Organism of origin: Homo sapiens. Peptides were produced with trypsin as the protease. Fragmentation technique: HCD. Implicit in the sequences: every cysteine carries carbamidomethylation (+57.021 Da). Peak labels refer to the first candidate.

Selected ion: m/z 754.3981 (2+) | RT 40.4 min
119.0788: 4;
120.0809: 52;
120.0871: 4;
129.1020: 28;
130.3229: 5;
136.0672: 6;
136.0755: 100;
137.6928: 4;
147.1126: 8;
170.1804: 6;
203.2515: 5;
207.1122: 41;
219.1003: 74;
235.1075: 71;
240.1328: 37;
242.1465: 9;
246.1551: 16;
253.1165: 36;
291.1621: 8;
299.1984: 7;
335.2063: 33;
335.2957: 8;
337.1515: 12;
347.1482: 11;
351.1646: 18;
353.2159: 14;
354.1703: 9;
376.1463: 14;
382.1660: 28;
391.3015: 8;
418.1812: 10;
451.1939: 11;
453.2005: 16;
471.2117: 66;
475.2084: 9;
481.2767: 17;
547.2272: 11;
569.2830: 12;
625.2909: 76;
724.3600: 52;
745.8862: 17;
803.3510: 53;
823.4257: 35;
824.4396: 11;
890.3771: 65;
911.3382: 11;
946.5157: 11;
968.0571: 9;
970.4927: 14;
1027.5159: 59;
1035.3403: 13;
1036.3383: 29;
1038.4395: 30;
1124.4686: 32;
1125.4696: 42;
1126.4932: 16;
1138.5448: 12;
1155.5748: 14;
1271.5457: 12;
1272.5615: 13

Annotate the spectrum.
120.0809 Imm-F, 129.1020 y1-H2O, 136.0755 Imm-Y, 147.1126 y1, 240.1328 b2, 291.1621 y3, 335.2063 b3-H2O, 353.2159 b3, 354.1703 y7-NH3^2+, 481.2767 b4, 569.2830 y11-H2O^2+, 625.2909 y6, 724.3600 y7, 745.8862 parent-NH3^2+, 823.4257 y8, 970.4927 y9, 1027.5159 y10, 1138.5448 y11-NH3, 1155.5748 y11

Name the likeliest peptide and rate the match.
[Gln->pyro-Glu]-QKLQGFVVGYNGSK (prob. 99%)

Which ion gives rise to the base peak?
m/z 136.0755 is identified as Imm-Y, representing the immonium ion of tyrosine.

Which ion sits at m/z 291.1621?
That peak, m/z 291.1621, is y3: the last 3 residues (GSK), charge 1+.

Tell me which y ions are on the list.
y1, y3, y6, y7, y8, y9, y10 and y11.